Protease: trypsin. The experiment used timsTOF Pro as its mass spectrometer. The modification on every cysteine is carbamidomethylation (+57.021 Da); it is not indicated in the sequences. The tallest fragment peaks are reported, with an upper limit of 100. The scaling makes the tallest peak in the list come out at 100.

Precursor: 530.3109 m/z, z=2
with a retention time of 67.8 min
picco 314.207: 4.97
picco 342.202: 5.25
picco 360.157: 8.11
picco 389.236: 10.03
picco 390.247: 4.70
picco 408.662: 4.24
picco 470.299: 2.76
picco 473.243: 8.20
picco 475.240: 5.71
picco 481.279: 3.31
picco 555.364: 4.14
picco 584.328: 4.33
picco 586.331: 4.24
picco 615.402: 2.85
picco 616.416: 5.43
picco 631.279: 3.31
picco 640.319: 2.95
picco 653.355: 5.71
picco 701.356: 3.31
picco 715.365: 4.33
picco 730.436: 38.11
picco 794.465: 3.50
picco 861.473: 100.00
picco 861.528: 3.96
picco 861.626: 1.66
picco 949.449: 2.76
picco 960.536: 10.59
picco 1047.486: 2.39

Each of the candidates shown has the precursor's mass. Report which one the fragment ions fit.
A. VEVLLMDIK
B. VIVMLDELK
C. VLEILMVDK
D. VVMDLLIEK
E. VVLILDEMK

Result: D, VVMDLLIEK.

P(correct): 0.99
Identified fragments:
y7	861.473
y8	960.536
y3	389.236
internal MDL	360.157
internal DLL	342.202
y5	615.402